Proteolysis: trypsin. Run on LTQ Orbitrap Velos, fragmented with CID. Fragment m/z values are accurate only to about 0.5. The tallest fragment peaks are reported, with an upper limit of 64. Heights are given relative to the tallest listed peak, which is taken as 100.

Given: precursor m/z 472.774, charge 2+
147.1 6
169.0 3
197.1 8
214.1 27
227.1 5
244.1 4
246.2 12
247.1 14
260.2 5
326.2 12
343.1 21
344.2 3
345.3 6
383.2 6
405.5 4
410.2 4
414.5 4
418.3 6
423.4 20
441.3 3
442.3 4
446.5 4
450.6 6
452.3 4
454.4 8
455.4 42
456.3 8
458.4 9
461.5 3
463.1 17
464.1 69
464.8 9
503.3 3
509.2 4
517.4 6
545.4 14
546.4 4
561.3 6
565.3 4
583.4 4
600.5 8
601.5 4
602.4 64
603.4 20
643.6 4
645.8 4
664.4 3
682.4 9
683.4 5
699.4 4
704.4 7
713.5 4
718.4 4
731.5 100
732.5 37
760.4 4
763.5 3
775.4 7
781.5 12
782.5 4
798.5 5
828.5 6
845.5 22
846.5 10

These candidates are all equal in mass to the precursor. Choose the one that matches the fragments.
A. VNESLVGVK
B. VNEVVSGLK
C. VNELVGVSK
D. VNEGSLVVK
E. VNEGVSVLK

VNEGSLVVK, choice D. A count of matched b and y ions gives 10 for A, 11 for B, 9 for C, 14 for D and 11 for E.

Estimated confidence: firm, 99%
Interpreted peaks: 731.5 (y7), 464.1 (parent-H2O^2+), 602.4 (y6), 732.5 (y7 iso1), 214.1 (b2), 845.5 (y8), 343.1 (b3), 423.4 (y8^2+), 603.4 (y6 iso1), 545.4 (y5), 246.2 (y2), 326.2 (b3-NH3), 781.5 (b8-NH3), 846.5 (y8 iso1), 464.8 (parent-NH3^2+), 682.4 (b7-NH3), 458.4 (y4), 197.1 (b2-NH3), 828.5 (y8-NH3), 345.3 (y3), 147.1 (y1), 383.2 (b4-NH3), 683.4 (b7-NH3 iso1), 798.5 (b8), 782.5 (b8-NH3 iso1), 713.5 (y7-H2O), 699.4 (b7), 546.4 (y5 iso1), 441.3 (y4-NH3)